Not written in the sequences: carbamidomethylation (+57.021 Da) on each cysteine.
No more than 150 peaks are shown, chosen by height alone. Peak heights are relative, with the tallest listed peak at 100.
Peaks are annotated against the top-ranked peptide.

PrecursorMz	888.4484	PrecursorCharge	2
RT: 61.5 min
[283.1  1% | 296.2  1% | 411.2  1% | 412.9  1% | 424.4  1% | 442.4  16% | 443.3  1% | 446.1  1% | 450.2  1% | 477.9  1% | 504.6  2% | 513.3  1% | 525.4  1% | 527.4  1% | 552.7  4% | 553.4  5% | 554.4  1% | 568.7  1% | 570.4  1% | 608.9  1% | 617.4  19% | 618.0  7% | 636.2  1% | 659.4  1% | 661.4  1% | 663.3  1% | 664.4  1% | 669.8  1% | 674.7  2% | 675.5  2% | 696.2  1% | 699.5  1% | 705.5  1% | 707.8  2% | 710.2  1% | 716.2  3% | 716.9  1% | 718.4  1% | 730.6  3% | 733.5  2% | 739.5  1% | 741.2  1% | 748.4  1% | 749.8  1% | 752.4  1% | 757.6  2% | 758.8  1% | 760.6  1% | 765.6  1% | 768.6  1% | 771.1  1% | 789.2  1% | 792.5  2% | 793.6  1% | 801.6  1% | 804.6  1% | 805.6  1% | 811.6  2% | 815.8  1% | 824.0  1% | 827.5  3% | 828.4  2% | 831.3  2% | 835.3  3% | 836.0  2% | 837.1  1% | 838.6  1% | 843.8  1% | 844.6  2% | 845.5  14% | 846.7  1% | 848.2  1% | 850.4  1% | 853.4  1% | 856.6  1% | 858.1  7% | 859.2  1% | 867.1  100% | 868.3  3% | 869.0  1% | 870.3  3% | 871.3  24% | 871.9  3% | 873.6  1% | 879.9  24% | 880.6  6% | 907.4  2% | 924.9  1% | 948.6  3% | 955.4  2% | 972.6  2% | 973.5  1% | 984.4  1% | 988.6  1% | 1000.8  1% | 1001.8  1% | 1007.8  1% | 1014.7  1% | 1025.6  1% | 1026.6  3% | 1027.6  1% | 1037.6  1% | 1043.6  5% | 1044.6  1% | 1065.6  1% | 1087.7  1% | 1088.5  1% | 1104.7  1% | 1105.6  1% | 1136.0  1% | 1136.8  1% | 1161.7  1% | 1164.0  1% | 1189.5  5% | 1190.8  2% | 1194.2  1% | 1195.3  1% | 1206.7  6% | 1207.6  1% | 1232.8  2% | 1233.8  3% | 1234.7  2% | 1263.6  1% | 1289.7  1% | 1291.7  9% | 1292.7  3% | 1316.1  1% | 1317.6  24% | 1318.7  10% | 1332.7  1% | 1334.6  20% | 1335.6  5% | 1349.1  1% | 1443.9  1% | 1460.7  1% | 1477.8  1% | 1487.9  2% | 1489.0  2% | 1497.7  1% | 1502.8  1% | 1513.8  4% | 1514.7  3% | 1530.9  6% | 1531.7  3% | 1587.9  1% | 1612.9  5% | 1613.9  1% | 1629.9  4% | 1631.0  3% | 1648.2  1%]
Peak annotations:
y4 442.4
y9 948.6
y11 1233.8
y11 2+ 617.4
b10 1043.6
b11 1206.7
b12 1334.6
b14 1530.9
b15 1629.9
y5-NH3 553.4
y13-H2O 2+ 730.6
b9-NH3 955.4
b10-NH3 1026.6
b11-NH3 1189.5
b12-NH3 1317.6
b14-NH3 1513.8
b15-NH3 1612.9
y4 13C 443.3
y5-NH3 13C 554.4
b10-NH3 13C 1027.6
b10 13C 1044.6
b11 13C 1207.6
y11 13C 1234.7
b12-NH3 13C 1318.7
b12 13C 1335.6
b14-NH3 13C 1514.7
b14 13C 1531.7
b15-NH3 13C 1613.9
b15 13C 1631.0
Putative peptide: [Carbamyl]-GVVEDERGSAYQPVVK
Assignment confidence: 90%
Precursor error: -1.5 ppm; Intensity explained: 34%; Backbone bonds with an ion: 7 of 15; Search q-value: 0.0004; Protein match: Penicillin-binding protein 3 (pbpC, P42971); Protein positions: 586-601; Taxon: Bacillus subtilis; Order not shown by the fragments: G1-D5, E6-R7, G8-A10, P13-V14

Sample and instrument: Species sampled: Bacillus subtilis subsp. subtilis str. 168. Sample details: strain: 168 trp+; material: cells; extract: Lys-C digest; method: LTQ Orbitrap Elite, CID. Fragmentation method: CID. Fragment tolerance: 0.5 m/z.